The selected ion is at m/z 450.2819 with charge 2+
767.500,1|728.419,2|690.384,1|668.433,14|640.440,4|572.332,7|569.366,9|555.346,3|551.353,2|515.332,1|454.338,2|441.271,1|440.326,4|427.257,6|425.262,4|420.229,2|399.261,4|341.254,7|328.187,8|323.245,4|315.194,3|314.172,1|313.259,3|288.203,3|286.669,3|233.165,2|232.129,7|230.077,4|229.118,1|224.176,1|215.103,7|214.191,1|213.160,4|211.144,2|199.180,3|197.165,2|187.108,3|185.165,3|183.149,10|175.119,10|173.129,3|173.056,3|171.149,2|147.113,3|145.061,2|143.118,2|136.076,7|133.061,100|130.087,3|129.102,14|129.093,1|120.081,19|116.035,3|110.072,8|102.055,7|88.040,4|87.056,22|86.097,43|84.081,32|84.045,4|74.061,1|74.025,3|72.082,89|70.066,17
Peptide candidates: {"KLVLDVVN": 0.99}
Mods: none
Molecular formula: C41H74N10O12
Monoisotopic mass: 898.5488 Da
Error: +0.5 ppm
Explained intensity: 69%
Bonds covered: 5 of 7
Neutral mass: 898.549 Da
Peak annotations: {"72.082": "imm V", "84.081": "imm K-17", "86.097": "imm L/I", "87.056": "imm N", "88.040": "imm D", "116.035": "y1-17", "133.061": "y1", "185.165": "int(LV-28)", "213.160": "int(LV)", "214.191": "a2", "215.103": "y2-17", "224.176": "b2-18", "229.118": "int(LD)", "232.129": "y2", "313.259": "a3", "314.172": "y3-17", "323.245": "b3-18", "328.187": "int(VLD)", "341.254": "b3", "427.257": "int(VLDV)", "441.271": "int(LVLD)", "454.338": "b4", "551.353": "b5-18", "569.366": "b5", "640.440": "a6", "668.433": "b6", "767.500": "b7"}

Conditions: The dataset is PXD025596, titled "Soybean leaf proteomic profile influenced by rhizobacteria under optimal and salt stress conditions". The specimen is from Glycine max. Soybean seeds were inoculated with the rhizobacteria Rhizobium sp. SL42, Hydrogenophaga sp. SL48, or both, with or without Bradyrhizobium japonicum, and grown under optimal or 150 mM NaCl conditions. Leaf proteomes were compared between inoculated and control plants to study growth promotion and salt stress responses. The digesting enzyme was trypsin. The measurements were made on Q Exactive HF.